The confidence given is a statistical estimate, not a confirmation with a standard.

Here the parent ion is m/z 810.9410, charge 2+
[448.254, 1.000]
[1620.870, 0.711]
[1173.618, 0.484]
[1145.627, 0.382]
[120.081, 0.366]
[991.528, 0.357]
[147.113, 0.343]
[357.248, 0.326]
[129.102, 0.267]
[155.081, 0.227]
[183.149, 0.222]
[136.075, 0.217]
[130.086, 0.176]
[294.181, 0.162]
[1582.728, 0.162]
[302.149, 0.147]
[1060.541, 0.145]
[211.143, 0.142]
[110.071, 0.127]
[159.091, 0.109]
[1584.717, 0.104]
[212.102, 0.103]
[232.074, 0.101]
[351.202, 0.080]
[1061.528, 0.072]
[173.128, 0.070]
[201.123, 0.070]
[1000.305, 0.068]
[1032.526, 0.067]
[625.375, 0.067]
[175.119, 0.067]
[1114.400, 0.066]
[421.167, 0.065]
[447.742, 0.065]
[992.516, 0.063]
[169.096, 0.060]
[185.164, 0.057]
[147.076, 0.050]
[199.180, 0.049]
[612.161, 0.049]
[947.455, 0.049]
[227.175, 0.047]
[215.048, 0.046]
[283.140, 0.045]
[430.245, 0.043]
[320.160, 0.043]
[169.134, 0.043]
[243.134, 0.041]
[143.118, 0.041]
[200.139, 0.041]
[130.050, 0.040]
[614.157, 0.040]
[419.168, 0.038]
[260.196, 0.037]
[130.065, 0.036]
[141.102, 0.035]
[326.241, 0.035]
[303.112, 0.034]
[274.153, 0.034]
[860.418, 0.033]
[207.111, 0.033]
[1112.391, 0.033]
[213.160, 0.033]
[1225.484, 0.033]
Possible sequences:
1. RFGLEGAESLIPGFK (99%)
Molecular formula: C75H117N19O21
Theoretical neutral mass: 1619.8671 Da
Error: +0.2 ppm
Matched intensity: 52%
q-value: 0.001
Neutral mass: 1619.867 Da
Peak labels:
Imm-F	120.081
y1-H2O	129.102
y1-NH3	130.086
y1	147.113
y2	294.181
int(PGF)	302.149
y3	351.202
y4-H2O	430.245
y4	448.254
b8	860.418
b9	947.455
b10	1060.541
a11	1145.627
b11	1173.618
p	1620.870

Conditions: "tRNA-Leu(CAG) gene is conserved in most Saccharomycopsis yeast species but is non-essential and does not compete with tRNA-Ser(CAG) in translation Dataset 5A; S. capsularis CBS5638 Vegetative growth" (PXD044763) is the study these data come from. Taxonomy: Saccharomycopsis capsularis. Proteolytic enzyme: trypsin. The experiment used Q Exactive as its mass spectrometer. Multiply charged fragments may be listed at their singly charged m/z, since the data were charge-deconvoluted.